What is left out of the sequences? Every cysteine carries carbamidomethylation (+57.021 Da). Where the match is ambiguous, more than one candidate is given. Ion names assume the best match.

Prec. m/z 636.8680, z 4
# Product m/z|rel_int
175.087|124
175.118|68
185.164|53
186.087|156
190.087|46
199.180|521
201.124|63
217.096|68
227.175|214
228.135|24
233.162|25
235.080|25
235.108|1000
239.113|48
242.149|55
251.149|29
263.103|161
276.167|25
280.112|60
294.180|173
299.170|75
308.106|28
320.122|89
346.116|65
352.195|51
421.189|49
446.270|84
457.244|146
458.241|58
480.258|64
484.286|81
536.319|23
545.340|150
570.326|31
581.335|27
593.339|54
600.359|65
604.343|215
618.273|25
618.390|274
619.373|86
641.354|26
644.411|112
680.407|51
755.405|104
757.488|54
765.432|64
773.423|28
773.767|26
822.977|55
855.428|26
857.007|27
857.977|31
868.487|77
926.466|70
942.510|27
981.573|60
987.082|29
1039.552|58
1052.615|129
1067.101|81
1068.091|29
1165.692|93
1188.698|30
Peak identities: 175.118 is y1 | 276.167 is y2 | 446.270 is y4 | 545.340 is y5 | 644.411 is y6 | 757.488 is y7 | 484.286 is b4 | 581.335 is b5 | 680.407 is b6 | 942.510 is b16-NH3 2+
Candidate sequences:
1. LRVDPVNFKLLGQCFLVVVATR, probability 90%
PTMs: only the fixed ones
Elemental formula: C117H194N32O29S
Calculated mass: 2543.4410 Da
Precursor error: +0.7 ppm
Intensity explained: 11%
Bonds covered: 9 of 21
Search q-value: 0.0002
Precursor neutral mass: 2543.443 Da
Residues whose order the peaks leave open: L1-D4, N7-F15, V19-A20
Probable second peptide in the scan: DFGALTHLALINAIYFK [z=3] - 263.103 is b2 | 294.180 is y2 | 320.122 is b3 | 457.244 is y3 | 570.326 is y4 | 755.405 is y6 | 855.428 is b8 | 868.487 is y7 | 926.466 is b9 | 981.573 is y8 | 1039.552 is b10 | 1052.615 is y9 | 1165.692 is y10

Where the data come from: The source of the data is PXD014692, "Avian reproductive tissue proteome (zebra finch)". The sample was prepared from Taeniopygia guttata. Conditions of this sample: run type: fraction series; extract: RIPA buffer protein extract, SDS-PAGE in-gel tryptic digest. Cleaved with trypsin. Run on Q Exactive, fragmented with HCD.